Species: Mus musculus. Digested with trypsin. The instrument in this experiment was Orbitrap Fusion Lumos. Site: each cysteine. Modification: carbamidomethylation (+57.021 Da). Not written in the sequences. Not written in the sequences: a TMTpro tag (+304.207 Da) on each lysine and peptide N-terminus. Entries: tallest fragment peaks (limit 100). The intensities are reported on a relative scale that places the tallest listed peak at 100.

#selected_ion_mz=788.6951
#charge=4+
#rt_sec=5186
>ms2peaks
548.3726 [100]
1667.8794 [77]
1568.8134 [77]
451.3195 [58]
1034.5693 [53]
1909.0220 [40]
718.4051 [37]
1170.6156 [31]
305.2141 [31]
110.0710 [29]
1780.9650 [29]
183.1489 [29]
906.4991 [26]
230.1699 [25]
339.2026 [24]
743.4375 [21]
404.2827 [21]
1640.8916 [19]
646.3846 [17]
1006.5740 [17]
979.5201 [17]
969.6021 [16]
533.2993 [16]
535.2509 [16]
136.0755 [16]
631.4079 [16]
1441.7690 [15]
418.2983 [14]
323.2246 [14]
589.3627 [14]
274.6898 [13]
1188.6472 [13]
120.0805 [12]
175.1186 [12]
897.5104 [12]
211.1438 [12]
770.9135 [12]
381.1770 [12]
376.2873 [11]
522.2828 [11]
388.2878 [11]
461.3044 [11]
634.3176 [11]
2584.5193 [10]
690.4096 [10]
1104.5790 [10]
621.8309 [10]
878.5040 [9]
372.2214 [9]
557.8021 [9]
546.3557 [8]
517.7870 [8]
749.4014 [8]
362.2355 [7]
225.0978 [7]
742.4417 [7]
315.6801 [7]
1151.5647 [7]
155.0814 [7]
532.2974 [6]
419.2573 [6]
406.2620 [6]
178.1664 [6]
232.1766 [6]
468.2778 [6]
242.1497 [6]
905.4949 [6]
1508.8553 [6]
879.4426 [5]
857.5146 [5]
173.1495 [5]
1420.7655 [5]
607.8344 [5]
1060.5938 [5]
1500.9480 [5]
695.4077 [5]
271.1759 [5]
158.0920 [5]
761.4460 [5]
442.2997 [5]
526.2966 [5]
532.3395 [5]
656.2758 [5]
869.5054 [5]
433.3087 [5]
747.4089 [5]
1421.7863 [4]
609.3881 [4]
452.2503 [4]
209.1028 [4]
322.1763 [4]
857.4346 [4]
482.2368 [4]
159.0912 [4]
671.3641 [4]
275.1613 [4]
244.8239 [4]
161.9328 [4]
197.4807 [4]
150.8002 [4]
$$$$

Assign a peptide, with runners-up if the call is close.
* GVQGPPGHPGPPGEVIQPLPIQM[Oxidation]PK, probability 0.99

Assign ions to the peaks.
110.07 = imm(H); 155.08 = internal-GP; 183.15 = internal-PL-CO; 211.14 = internal-PL; 242.15 = internal-IQ; 274.69 = y2++; 305.21 = intact tag; 339.20 = internal-IQP; 362.24 = b1; 381.18 = internal-PPGE; 433.31 = a2; 451.32 = y1; 461.30 = b2; 517.79 = b8++; 535.25 = internal-PGPPGE; 548.37 = y2; 557.80 = b9-NH3++; 589.36 = b3; 631.41 = y3-CH4SO; 646.38 = b4; 695.41 = y3; 743.44 = b5; 897.51 = b7; 969.60 = y6-CH4SO; 1006.57 = a8; 1034.57 = b8; 1188.65 = b10; 1568.81 = b14; 1667.88 = b15; 1780.97 = b16; 1909.02 = b17